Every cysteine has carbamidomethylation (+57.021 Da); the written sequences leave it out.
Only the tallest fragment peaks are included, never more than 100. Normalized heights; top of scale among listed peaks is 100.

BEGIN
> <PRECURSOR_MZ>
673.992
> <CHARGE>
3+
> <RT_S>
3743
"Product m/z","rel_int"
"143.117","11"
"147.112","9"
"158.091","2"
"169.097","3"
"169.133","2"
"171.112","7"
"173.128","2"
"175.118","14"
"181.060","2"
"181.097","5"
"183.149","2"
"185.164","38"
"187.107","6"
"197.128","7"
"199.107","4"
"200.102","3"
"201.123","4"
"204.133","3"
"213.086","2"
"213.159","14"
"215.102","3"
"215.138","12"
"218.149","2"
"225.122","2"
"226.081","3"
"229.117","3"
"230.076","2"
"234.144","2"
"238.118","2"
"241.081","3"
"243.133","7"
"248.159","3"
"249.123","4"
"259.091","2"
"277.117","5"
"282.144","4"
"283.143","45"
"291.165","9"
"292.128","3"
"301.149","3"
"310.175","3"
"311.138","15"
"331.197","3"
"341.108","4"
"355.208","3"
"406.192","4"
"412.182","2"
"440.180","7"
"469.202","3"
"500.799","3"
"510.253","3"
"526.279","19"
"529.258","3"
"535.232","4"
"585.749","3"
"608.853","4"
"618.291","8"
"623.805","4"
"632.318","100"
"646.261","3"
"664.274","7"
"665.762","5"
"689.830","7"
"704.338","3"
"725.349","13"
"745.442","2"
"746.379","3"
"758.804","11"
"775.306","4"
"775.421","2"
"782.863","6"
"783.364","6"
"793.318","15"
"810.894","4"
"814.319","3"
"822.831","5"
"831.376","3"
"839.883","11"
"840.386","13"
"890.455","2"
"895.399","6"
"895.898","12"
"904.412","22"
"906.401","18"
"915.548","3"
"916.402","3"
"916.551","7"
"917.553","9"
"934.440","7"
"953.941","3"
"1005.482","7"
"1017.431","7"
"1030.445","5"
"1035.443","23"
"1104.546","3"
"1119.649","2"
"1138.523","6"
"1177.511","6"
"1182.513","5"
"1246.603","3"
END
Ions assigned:
158.091	y1-NH3
175.118	y1
185.164	a2
213.159	b2
526.279	y8^2
623.805	y10-NH3^2
632.318	y10^2
689.830	y11^2
725.349	y12^2
782.863	y13^2
783.364	y13^2 iso1
831.376	y14-NH3^2
839.883	y14^2
840.386	y14^2 iso1
895.399	y15-H2O^2
895.898	y15-NH3^2
904.412	y15^2
953.941	y16^2
1246.603	y10-NH3
Possible identities:
#1 LVENDADPDTVREVYER, high
PTMs: none
Molecular formula: C85H134N24O33
Matched intensity: 40%
Backbone bonds with an ion: 9 of 16
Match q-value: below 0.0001
Source protein: Crooked neck-like protein 1 (CRNKL1, A0A671WB38)
Residues: 338-354
Organism: Sparus aurata
Probable second peptide in the scan: YFEIEEEDGSK, 2+, precursor 673.29. Ions: y1 147.112, y2 234.144, y3 291.165, b2 311.138, y4 406.192, b3 440.180, y5 535.232, y6 664.274, y7 793.318, y8 906.401, y9 1035.443, y10 1182.513

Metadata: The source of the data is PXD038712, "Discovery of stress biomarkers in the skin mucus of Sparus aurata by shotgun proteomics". The sample was sourced from Sparus aurata. Conditions of this sample: material: skin mucus; treatment: hypoxia. Proteins were digested with trypsin. What were the spectra measured on? Q Exactive.